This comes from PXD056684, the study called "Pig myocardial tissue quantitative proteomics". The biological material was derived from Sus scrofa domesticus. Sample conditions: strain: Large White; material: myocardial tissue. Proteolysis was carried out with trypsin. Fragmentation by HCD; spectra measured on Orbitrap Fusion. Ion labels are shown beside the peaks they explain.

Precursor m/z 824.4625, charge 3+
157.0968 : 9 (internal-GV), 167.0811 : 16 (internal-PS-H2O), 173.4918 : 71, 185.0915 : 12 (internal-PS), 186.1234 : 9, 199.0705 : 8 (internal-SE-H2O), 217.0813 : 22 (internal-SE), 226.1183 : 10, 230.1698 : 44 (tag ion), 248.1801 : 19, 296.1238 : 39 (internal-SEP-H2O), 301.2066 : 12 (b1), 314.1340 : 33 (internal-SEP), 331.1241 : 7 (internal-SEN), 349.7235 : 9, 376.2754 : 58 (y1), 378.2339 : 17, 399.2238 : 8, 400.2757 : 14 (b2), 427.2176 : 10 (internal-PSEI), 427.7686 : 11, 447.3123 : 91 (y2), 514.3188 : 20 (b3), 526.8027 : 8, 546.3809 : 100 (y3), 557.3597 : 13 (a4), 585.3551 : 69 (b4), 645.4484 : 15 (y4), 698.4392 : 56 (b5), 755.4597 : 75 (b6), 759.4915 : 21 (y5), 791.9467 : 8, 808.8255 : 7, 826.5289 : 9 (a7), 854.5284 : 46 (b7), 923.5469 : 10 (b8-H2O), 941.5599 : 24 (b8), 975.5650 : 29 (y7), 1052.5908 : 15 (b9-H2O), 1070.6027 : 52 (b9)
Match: (+229.16)-AVNAIGVSEPSEISENVVAK(+229.16)
Confidence in the match: 0.99
Could also be: none
Modified residues: a TMT 6/10/11-plex tag on the N-terminus and a TMT 6/10/11-plex tag on K20
Theoretical neutral mass: 2470.3685 Da
Error: -1.1 ppm
Intensity explained: 84%